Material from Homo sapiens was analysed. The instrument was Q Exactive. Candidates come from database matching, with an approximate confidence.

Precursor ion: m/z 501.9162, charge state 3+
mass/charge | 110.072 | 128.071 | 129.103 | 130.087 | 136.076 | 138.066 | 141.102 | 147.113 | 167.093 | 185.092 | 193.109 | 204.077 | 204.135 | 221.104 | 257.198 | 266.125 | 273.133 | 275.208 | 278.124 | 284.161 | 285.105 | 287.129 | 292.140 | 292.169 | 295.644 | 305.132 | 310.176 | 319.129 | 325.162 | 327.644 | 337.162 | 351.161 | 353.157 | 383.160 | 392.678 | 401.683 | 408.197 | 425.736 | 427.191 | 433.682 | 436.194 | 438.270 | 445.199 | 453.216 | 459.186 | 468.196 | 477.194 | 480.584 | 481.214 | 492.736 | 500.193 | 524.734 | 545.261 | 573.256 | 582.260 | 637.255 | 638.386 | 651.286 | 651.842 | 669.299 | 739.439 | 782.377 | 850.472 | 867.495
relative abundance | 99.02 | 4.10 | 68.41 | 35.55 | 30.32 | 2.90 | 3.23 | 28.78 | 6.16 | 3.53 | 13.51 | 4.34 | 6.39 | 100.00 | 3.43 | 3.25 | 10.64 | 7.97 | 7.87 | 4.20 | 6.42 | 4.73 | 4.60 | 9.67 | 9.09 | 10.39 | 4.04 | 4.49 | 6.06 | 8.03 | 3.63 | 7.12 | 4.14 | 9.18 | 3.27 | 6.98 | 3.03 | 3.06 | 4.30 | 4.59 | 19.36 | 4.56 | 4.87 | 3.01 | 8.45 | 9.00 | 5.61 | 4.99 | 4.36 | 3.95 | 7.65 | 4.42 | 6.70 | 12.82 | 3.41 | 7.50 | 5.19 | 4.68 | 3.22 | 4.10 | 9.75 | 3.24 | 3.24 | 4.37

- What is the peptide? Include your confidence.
  HM(+15.99)ASGHQTSLYKK, 99%

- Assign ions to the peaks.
  m/z 110.07: imm H
m/z 129.10: y_1-H2O
m/z 130.09: y_1-NH3
m/z 136.08: imm Y
m/z 147.11: y_1
m/z 221.10: b_2-CH4SO
m/z 257.20: y_2-H2O
m/z 266.13: int(HQ)
m/z 275.21: y_2
m/z 285.11: b_2
m/z 292.14: b_3-CH4SO
m/z 292.17: int(YK)
m/z 319.13: b_6²⁺
m/z 353.16: int(ASGH)
m/z 383.16: b_7²⁺
m/z 425.74: y_7-NH3²⁺
m/z 433.68: b_8²⁺
m/z 436.19: b_5-CH4SO
m/z 438.27: y_3
m/z 468.20: b_9-H2O²⁺
m/z 477.19: b_9²⁺
m/z 480.58: prec-CH4SO³⁺
m/z 500.19: b_5
m/z 524.73: b_10-H2O²⁺
m/z 573.26: b_6-CH4SO
m/z 637.26: b_6
m/z 638.39: y_5
m/z 739.44: y_6
m/z 850.47: y_7-NH3
m/z 867.50: y_7

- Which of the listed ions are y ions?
  y1, y2, y3, y5, y6 and y7.

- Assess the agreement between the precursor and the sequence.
  m/z (calc) = 501.9173; error = -2.1 ppm.

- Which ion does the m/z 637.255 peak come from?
  What appears at m/z 637.255 is b_6, namely the first 6 residues (HMASGH), charge 1+.

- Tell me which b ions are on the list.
  b2, b5, b6, b7, b8 and b9.